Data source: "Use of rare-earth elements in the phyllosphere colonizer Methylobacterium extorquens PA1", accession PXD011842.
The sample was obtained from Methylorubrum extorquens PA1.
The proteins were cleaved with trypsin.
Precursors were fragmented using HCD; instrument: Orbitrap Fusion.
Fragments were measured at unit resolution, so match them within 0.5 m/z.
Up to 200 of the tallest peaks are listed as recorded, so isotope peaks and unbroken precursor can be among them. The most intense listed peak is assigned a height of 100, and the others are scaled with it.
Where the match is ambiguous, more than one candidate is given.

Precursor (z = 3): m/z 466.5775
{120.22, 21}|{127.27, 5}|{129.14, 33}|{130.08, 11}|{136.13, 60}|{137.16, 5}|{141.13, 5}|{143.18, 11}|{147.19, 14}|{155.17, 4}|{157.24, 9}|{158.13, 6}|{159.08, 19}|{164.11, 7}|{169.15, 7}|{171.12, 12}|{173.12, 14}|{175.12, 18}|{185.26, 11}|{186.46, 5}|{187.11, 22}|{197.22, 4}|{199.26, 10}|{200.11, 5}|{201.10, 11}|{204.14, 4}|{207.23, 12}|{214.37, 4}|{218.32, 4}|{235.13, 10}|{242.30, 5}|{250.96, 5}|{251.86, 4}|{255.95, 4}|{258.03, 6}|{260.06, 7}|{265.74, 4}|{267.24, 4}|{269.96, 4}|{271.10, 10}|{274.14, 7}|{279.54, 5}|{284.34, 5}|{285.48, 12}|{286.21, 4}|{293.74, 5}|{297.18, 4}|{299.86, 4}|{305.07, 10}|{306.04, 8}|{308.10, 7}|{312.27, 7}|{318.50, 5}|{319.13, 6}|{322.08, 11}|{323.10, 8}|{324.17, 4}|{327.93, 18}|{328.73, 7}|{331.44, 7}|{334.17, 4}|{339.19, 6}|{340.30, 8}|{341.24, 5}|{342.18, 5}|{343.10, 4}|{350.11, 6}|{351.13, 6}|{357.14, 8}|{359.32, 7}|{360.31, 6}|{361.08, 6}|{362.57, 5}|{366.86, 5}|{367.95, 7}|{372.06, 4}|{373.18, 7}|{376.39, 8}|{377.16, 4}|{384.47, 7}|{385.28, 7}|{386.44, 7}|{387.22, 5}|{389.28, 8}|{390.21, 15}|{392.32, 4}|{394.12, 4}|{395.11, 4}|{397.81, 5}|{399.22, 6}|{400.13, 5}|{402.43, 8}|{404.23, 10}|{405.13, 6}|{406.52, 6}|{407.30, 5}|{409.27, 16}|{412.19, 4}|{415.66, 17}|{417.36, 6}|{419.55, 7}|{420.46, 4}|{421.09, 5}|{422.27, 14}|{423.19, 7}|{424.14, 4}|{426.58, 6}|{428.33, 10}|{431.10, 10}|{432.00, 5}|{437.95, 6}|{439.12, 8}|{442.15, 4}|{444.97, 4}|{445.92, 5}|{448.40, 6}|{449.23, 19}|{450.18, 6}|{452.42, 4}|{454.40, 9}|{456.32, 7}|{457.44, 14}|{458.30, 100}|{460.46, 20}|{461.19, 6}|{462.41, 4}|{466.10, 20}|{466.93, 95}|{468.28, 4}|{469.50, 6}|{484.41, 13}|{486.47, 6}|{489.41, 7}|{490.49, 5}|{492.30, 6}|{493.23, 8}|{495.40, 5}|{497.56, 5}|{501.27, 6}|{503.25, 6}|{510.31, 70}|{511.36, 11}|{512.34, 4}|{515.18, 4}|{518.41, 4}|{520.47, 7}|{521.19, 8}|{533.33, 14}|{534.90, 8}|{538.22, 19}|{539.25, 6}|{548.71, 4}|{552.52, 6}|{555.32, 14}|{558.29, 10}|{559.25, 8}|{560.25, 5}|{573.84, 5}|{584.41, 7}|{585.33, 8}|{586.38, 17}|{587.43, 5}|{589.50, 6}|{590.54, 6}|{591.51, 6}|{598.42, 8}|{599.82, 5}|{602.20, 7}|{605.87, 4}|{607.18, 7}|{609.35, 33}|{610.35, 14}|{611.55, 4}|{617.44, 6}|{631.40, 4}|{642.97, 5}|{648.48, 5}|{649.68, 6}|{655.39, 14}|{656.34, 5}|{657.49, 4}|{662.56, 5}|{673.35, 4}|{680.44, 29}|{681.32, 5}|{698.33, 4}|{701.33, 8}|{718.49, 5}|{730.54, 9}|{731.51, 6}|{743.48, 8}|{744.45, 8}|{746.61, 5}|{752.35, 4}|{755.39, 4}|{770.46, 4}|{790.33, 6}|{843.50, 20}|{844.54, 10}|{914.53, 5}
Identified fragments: 175.12 [y1] | 322.08 [y2] | 409.27 [y3] | 510.31 [y4] | 609.35 [y5] | 680.44 [y6] | 843.50 [y7] | 422.27 [y7 2+] | 914.53 [y8] | 271.10 [b3] | 555.32 [b6] | 120.22 [imm(F)] | 136.13 [imm(Y)] | 511.36 [y4 isotope] | 610.35 [y5 isotope] | 681.32 [y6 isotope] | 844.54 [y7 isotope]
Sequence: VNGNVAYAVTSFR
Posterior probability: 99%
Modified residues: none
Error: +0.5 ppm
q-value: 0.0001
Measured neutral mass: 1396.711 Da